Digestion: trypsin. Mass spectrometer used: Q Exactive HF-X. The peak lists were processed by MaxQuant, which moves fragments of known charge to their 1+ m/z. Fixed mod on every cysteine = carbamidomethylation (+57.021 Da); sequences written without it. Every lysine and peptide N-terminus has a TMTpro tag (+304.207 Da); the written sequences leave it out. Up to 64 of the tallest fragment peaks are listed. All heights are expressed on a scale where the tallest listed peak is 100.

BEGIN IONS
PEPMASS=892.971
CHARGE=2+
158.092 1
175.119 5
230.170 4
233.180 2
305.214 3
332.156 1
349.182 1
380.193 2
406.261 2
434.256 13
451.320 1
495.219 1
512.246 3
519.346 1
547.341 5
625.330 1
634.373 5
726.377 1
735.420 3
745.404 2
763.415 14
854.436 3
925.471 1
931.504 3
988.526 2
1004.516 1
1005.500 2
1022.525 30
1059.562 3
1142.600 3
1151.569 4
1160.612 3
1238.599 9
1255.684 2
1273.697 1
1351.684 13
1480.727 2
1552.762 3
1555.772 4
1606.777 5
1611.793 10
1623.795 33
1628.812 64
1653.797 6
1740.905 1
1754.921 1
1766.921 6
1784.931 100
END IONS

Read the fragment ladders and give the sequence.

The 2+ precursor ion, m/z 892.971, has neutral mass 1783.927 Da.

y ladder from the C-terminus, baseline water + proton = 19.018:
y1 175.119: +156.101 = R
y3 349.182: +174.063 = a mass that would fit S + S
y4 512.246: +163.064 = Y
y5 625.330: +113.084 = L/I
y6 726.377: +101.047 = T
y? 854.436: +128.059 = perhaps Q, or A + G (order unknown)
y? 925.471: +71.035 = A
y? 1022.525: +97.054 = P
y? 1151.569: +129.044 = E
y? 1238.599: +87.030 = S
y? 1351.684: +113.085 = L/I
MH+ - last y ion: 433.25 = E with the terminal +304.21

The b-ion series, read from the N-terminus, with a start of 1.007 (one proton):
b1 434.256: +433.249 = E with the terminal +304.21
b2 547.341: +113.085 = L/I
b3 634.373: +87.032 = S
b4 763.415: +129.042 = E
b6 931.504: +168.089 = perhaps A + P (order unknown)
b7 988.526: +57.022 = G
b8 1059.562: +71.036 = A
b9 1160.612: +101.050 = T
b10 1273.697: +113.085 = L/I

From these steps alone: ELSEPAGATLY{174.063}R. I and L are not distinguished.

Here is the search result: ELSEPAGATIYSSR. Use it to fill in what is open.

Gap 174.063 -> SS (174.064)
Whole peptide: calculated 1783.928 Da, measured 1783.927.

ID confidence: 99%
What each peak is: 175.119 = y1, 349.182 = y3, 512.246 = y4, 625.330 = y5, 726.377 = y6, 854.436 = y8, 925.471 = y9, 1022.525 = y10, 1151.569 = y11, 1238.599 = y12, 1351.684 = y13, 434.256 = b1, 547.341 = b2, 634.373 = b3, 763.415 = b4, 931.504 = b6, 988.526 = b7, 1059.562 = b8, 1160.612 = b9, 1273.697 = b10, 158.092 = y1-NH3, 332.156 = y3-NH3, 495.219 = y4-NH3, 1004.516 = y10-H2O, 1005.500 = y10-NH3, 745.404 = b4-H2O, 1142.600 = b9-H2O, 1255.684 = b10-H2O, 406.261 = a1, 519.346 = a2, 735.420 = a4, 1784.931 = prec, 305.214 = cleaved tag